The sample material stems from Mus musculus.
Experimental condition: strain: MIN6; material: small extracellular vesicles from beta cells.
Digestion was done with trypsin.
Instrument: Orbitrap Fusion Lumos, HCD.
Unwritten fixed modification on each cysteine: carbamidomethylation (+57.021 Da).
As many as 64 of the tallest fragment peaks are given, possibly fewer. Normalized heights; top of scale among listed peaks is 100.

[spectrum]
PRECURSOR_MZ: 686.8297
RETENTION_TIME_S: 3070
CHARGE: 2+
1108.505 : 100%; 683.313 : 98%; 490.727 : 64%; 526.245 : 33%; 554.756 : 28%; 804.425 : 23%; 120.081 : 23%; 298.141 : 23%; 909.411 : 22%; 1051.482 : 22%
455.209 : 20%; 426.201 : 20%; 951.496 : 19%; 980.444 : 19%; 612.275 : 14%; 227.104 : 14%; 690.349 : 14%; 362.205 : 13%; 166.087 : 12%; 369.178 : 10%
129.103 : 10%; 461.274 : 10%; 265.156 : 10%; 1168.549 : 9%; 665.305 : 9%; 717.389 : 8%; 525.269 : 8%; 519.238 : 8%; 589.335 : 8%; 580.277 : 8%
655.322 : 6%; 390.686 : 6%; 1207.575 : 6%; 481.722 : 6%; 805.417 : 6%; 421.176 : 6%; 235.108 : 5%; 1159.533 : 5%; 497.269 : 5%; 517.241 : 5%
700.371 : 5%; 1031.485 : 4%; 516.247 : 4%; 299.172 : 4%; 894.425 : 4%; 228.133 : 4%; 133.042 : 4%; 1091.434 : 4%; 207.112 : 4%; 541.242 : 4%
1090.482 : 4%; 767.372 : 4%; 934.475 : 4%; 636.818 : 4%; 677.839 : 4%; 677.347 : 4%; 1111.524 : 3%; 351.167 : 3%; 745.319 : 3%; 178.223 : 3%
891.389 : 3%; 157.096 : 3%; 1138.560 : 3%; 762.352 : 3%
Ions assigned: 120.081 (immonium F) | 129.103 (internal GV-CO) | 157.096 (internal GV) | 166.087 (y1+) | 227.104 (internal PE) | 228.133 (internal AGV) | 265.156 (y2+) | 298.141 (internal APE) | 299.172 (internal AAGV) | 369.178 (internal AAPE) | 390.686 (b9++) | 426.201 (internal PEAAG) | 455.209 (b10++) | 481.722 (b11-H2O++) | 490.727 (b11++) | 517.241 (b12-H2O++) | 525.269 (internal PEAAGV) | 526.245 (b12++) | 541.242 (b6+) | 554.756 (b13++) | 612.275 (b7+) | 655.322 (a8+) | 665.305 (b8-H2O+) | 683.313 (b8+) | 690.349 (y7+) | 762.352 (b9-H2O+) | 909.411 (b10+) | 980.444 (b11+) | 1051.482 (b12+) | 1108.505 (b13+) | 1207.575 (b14+)
First choice: HSGTSAAAPEAAGVF
How sure: almost certain, 99%
Next best: none
Error: +2.2 ppm
Explained intensity: 75%
Bond coverage: 9 of 14
Source protein: Neuroendocrine convertase 2 (Pcsk2, P21661)
Protein positions: 379-393
Taxon: Mus musculus
Observed mass: 1371.645 Da
Termini: one end was not made by the enzyme
Stretches of unproven order: H1-A6